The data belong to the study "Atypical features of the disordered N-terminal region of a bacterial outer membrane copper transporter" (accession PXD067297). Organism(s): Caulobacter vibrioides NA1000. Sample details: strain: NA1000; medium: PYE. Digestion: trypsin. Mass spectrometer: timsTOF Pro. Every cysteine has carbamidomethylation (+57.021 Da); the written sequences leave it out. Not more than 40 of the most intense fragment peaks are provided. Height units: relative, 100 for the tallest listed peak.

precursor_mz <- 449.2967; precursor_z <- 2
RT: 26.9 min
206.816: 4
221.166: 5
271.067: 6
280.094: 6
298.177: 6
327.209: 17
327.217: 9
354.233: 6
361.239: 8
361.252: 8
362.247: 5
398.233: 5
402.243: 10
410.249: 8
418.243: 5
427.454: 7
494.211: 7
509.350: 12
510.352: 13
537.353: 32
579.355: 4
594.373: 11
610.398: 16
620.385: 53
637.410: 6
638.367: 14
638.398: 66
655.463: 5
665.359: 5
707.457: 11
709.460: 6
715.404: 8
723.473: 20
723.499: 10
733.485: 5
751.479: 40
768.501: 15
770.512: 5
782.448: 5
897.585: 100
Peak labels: 361.239: y3 +TLK | 327.217: b3 +GRL | 537.353: b5 +PL | 638.398: b6 +T | 751.479: b7 +L | 620.385: b6-H2O | 733.485: b7-H2O | 610.398: a6 | 897.585: parent
Peptide matches:
- GRLPLTLK [0.90]
Modified residues: none | Chemical formula: C41H76N12O10 | Theoretical neutral mass: 896.5807 Da | Precursor error: -2.1 ppm | Bond coverage: 4 of 7 | Observed mass: 896.579 Da